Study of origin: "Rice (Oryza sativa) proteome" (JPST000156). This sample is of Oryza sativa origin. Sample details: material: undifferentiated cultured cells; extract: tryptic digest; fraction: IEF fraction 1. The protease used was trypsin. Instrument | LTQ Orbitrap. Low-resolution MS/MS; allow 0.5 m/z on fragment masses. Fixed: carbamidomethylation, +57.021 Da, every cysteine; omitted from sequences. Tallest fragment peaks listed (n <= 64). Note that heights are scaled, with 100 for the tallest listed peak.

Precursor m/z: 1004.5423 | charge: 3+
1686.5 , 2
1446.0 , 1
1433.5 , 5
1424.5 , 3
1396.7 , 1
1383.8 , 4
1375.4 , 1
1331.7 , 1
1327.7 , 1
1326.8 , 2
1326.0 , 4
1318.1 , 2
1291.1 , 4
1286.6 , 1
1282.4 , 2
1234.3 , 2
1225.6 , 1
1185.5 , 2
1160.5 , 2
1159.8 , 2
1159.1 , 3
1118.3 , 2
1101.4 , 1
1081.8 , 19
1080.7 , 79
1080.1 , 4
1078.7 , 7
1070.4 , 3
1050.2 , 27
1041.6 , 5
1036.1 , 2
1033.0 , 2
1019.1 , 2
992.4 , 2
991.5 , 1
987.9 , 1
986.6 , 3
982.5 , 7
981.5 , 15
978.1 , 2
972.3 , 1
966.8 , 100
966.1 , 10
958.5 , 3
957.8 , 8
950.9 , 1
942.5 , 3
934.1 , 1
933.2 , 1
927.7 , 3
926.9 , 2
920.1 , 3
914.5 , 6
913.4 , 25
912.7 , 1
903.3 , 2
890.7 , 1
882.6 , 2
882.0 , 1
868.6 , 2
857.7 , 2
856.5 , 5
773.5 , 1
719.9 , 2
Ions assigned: y8 at 856.5, y9 +G at 913.4, y18++ at 966.8, b9 at 981.5, b10 +V at 1080.7, b19++ at 1050.2, b20++ +G at 1078.7, b23++ +PTL at 1234.3, b26++ +LAD at 1383.8, b27++ +V at 1433.5, b27-H2O++ at 1424.5, y8 13C at 857.7, y9 13C at 914.5, b9 13C at 982.5, b10 13C at 1081.8
Top hit: VLLDGRDIVVPNFENGNFVGPTLLADVK [highly likely, 90%]
Modified residues: none; Chemical formula: C137H219N35O41; Precursor mass error: -2.6 ppm; Matched intensity: 74%; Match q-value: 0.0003; Neutral mass: 3010.605 Da; Order not fixed by the main ion series: V1-V9, P11-V19, P21-L23, L24-D26